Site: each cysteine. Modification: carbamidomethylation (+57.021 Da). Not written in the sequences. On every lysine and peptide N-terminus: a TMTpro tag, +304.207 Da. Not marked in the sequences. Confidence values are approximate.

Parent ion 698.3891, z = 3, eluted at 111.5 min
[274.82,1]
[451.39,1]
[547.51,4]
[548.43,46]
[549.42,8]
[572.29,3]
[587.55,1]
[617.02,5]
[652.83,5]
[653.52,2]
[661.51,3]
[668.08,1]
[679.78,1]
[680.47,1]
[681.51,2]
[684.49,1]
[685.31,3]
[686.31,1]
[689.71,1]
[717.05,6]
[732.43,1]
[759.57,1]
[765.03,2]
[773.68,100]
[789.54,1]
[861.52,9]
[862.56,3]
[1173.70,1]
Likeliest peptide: ELNAEPSQMQIPK
Estimated probability: 0.99
Modified residues: only the fixed ones
Error: -1.4 ppm
Bond coverage: 7 of 12
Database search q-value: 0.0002
Organism: Homo sapiens
Measured neutral mass: 2092.145 Da
What each peak is: 451.39 [y1] | 548.43 [y2] | 789.54 [y4] | 617.02 [y8(2+)] | 681.51 [y9(2+)] | 547.51 [b2] | 732.43 [b4] | 861.52 [b5] | 1173.70 [b8] | 652.83 [b9(2+)] | 773.68 [b11(2+)] | 549.42 [y2 iso1] | 862.56 [b5 iso1]

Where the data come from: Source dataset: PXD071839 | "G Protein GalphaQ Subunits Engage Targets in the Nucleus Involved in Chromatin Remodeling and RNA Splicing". The sample derives from Homo sapiens. Experimental condition: strain: HEK293A; material: cells; extract: streptavidin pulldown of biotinylated proteins; multiplexed conditions: Galphaq(Q209L)-TurboID, Galphaq(wild type)-TurboID, TurboID-CaaX control. Protein cleavage by trypsin. MS2 spectra: CID, acquired on Orbitrap Fusion. Low-resolution MS/MS; allow 0.5 m/z on fragment masses.